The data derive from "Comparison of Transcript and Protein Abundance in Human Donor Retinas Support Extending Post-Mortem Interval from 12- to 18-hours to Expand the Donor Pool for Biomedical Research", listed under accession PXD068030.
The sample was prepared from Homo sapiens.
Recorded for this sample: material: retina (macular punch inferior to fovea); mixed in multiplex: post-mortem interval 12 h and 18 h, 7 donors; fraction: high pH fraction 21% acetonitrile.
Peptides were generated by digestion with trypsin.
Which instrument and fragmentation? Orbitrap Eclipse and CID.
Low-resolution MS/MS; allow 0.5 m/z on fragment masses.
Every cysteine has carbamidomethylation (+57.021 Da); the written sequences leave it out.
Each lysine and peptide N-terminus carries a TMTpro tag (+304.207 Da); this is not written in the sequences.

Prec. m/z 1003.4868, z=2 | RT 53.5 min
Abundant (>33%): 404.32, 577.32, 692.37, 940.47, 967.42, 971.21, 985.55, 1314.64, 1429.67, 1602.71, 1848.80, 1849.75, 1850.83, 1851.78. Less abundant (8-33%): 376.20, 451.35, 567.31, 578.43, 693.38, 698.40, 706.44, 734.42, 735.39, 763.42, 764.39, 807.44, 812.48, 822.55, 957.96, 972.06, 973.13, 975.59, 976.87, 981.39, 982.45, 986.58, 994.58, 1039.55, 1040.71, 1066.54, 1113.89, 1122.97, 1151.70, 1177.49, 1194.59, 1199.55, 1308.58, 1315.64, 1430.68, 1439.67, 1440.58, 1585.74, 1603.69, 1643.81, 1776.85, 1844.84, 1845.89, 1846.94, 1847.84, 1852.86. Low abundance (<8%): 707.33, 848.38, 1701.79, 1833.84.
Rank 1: VYMNQVCDDTITSR
ID confidence: confident, 99%
Formula: C77[13C]7H137N21[15N]2O29S2
Theoretical neutral mass: 2004.9570 Da
Share of listed intensity explained: 56%
Backbone bonds with an ion: 10 of 13
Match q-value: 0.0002
Protein match: Armadillo repeat-containing X-linked protein 3 (ARMCX3, Q9UH62)
Taxon: Homo sapiens
Precursor neutral mass: 2004.959 Da
Residues whose order the peaks leave open: T10-I11, T12-R14
Matched peaks:
  376.20 a1
  404.32 b1
  567.31 b2
  577.32 y5
  578.43 y5 isotope
  692.37 y6
  693.38 y6 isotope
  698.40 b3
  807.44 y7
  812.48 b4
  940.47 b5
  967.42 y8
  994.58 precursor-H2O^2
  1039.55 b6
  1040.71 b6 isotope
  1066.54 y9
  1177.49 y10-NH3
  1194.59 y10
  1199.55 b7
  1308.58 y11
  1314.64 b8
  1315.64 b8 isotope
  1429.67 b9
  1430.68 b9 isotope
  1439.67 y12
  1440.58 y12 isotope
  1585.74 y13-NH3
  1602.71 y13
  1603.69 y13 isotope
  1643.81 b11